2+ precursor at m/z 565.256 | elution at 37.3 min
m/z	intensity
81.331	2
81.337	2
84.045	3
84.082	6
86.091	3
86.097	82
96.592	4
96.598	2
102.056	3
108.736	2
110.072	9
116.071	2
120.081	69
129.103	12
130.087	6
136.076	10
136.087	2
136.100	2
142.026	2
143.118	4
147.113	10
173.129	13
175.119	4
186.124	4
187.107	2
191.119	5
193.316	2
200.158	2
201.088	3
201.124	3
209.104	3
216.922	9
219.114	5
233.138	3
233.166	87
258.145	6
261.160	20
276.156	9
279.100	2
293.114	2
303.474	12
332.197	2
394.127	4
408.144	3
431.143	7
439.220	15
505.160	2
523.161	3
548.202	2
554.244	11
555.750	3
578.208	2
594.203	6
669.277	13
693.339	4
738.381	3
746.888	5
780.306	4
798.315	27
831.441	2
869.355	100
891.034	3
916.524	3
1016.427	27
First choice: LFAEDDYEK, probability 99%
Mods: none; Calculated monoisotopic mass: 1128.4975 Da; Matched intensity: 80%; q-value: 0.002; Observed mass: 1128.497 Da; Order not fixed by the main ion series: none
Ions assigned: y1 (147.113), y2 (276.156), y3 (439.220), y4 (554.244), y5 (669.277), y6 (798.315), y7 (869.355), y8 (1016.427), b2 (261.160), b3 (332.197), y1-H2O (129.103), y1-NH3 (130.087), y2-H2O (258.145), y6-H2O (780.306), a2 (233.166), int. FA-CO (191.119), int. AE (201.088), int. FA (219.114), int. DY (279.100), int. YE (293.114), int. DDY (394.127), int. DYE (408.144), int. AEDD (431.143), E-H2O immonium (84.045), K-NH3 immonium (84.082), L/I immonium (86.097), E immonium (102.056), F immonium (120.081), Y immonium (136.076)

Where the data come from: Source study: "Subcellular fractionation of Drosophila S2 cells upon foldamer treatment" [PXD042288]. The sample was prepared from Drosophila melanogaster. Sample conditions: material: cultured cells; medium: Schneider's Drosophila medium; time: 48 h. The protease here was trypsin. Data were collected with HCD fragmentation on Q Exactive HF.